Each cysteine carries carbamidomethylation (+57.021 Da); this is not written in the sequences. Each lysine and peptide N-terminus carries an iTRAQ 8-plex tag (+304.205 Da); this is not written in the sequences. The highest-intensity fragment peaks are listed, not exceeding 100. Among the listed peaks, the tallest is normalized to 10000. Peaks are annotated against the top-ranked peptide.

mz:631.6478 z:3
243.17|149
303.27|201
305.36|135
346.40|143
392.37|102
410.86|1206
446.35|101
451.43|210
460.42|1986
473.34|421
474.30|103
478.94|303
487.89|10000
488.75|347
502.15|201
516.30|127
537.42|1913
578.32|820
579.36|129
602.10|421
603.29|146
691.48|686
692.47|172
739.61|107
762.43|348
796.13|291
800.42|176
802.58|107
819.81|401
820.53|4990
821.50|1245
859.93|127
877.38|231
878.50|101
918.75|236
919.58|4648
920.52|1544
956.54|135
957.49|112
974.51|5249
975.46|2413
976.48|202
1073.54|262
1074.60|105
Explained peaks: 303.27 y2, 473.34 y4, 762.43 y6, 877.38 y7, 974.51 y8, 487.89 y8 2+, 1073.54 y9, 537.42 y9 2+, 602.10 y10 2+, 578.32 b3, 691.48 b4, 820.53 b5, 410.86 b5 2+, 919.58 b6, 460.42 b6 2+, 796.13 b12 2+, 478.94 y8-H2O 2+, 474.30 y4 M+1, 579.36 b3 M+1, 692.47 b4 M+1, 821.50 b5 M+1, 878.50 y7 M+1, 920.52 b6 M+1, 975.46 y8 M+1, 1074.60 y9 M+1
Sequence: SGELEVPDCEGLQR (99%)
Monoisotopic mass: 1891.9252 Da
Mass error: -1.9 ppm
Neutral mass: 1891.922 Da

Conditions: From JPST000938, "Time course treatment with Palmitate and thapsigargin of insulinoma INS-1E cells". Material from Rattus rattus was analysed. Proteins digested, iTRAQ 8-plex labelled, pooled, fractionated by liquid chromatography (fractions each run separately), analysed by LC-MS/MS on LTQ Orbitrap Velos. The sample: material: INS-1E insulinoma cells; strain: INS-1E. Cleavage enzyme: trypsin. Instrument and fragmentation method: LTQ Orbitrap Velos, CID. Expect fragment mass errors of up to 0.5 m/z.